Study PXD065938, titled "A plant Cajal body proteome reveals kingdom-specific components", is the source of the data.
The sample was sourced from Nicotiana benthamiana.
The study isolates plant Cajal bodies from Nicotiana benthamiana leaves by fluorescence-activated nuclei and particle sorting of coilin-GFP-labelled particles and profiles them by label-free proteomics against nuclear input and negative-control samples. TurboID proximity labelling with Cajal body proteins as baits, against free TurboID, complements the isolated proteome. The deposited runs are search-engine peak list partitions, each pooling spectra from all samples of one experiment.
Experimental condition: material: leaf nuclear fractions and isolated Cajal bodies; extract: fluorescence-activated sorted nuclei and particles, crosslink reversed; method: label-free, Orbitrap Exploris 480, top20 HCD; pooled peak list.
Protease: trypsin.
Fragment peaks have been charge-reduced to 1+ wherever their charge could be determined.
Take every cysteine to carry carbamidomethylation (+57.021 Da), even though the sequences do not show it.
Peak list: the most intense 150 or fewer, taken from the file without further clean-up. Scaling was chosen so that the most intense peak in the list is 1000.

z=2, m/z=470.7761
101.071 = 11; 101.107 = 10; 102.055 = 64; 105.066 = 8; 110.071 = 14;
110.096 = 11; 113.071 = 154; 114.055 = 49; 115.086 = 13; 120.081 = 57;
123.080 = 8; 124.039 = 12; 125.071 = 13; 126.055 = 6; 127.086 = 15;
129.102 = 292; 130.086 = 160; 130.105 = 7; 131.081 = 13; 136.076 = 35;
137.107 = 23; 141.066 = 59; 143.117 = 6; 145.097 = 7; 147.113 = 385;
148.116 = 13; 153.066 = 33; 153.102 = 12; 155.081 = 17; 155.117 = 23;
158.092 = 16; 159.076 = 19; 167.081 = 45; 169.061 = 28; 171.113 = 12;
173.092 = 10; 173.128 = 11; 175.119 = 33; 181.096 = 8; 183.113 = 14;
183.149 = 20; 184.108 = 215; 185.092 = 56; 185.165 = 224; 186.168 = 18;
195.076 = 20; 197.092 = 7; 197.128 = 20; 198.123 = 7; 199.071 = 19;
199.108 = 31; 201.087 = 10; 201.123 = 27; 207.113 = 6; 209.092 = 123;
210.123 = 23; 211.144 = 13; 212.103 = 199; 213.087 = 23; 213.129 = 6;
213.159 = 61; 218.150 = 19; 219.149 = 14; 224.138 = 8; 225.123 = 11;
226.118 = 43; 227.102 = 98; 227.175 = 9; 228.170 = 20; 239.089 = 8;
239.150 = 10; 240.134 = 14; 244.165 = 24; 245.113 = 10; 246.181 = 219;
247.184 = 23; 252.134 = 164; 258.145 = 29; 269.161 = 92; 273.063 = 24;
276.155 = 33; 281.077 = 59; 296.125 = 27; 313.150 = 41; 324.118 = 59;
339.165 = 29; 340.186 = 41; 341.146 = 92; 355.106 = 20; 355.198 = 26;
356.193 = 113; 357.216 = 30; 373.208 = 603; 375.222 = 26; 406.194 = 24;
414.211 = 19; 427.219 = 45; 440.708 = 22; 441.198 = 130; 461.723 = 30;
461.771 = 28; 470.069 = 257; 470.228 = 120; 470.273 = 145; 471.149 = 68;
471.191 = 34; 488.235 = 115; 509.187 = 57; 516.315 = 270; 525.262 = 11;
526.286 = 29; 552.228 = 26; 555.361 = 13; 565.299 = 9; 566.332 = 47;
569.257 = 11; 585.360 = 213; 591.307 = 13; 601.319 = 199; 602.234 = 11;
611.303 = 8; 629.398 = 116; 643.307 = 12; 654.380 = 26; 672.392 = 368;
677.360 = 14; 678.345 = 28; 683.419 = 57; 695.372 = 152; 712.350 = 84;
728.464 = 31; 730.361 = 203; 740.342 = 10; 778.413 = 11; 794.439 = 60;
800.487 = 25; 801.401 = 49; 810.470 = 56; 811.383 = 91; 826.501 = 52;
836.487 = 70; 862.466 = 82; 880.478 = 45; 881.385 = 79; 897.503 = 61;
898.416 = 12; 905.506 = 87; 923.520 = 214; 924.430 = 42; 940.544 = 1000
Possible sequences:
1) [+26.0157]-NKSPIEVK	0.80
2) another sequence or form	0.20
Peak assignments:
  101.107 immonium K
  102.055 immonium E
  113.071 a1
  129.102 y1-H2O
  130.086 y1-NH3
  130.105 y1-H2O isotope
  141.066 b1
  147.113 y1
  148.116 y1 isotope
  228.170 y2-H2O
  246.181 y2
  247.184 y2 isotope
  252.134 b2-NH3
  269.161 b2
  339.165 b3-NH3
  340.186 int(PIE)
  356.193 b3
  357.216 y3-H2O
  375.222 y3
  427.219 int(SPIE)
  461.771 parent-H2O(2+)
  566.332 b5
  585.360 y5
  654.380 y6-H2O
  672.392 y6
  677.360 b6-H2O
  678.345 b6-NH3
  695.372 b6
  794.439 b7
  800.487 y7
  940.544 parent